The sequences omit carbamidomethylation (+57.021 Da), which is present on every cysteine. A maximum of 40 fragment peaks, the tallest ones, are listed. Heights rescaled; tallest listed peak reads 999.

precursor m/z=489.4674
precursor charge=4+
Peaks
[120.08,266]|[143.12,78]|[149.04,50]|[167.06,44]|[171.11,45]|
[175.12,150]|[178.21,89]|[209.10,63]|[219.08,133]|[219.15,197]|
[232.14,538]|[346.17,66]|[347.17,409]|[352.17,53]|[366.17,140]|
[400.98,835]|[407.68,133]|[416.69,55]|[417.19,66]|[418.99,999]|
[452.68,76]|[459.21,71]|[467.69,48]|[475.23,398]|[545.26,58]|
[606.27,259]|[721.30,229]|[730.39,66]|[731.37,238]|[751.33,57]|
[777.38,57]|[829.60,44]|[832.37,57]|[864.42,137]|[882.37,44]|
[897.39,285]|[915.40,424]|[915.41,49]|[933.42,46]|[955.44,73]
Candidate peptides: {"AHHAQGETTMGLDMQN(+0.98)GR": "near certain, 99%"}
Formula: C77H123N27O29S2 | Monoisotopic mass: 1953.8421 Da | Mass error: -0.8 ppm | Bond coverage: 13 of 17
Peak annotations: 175.12 -> y1; 209.10 -> b2; 232.14 -> y2; 346.17 -> b3; 347.17 -> y3; 366.17 -> b7^2; 407.68 -> b8-18^2; 416.69 -> b8^2; 417.19 -> b4; 475.23 -> y4; 545.26 -> b5; 606.27 -> y5; 721.30 -> y6; 832.37 -> b8; 882.37 -> b17-17^2; 915.41 -> b9-18; 933.42 -> b9

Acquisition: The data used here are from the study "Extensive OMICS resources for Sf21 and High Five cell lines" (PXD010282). The study's record names Spodoptera frugiperda and Trichoplusia ni. Experimental condition: strain: High Five; material: cells; extract: tryptic peptides, high pH reversed-phase prefractionated; method: MaxQuant Andromeda peak list, HCD FTMS. Proteins were proteolysed with trypsin. Processing: isotope clusters collapsed and converted to charge 1; other peaks left as measured.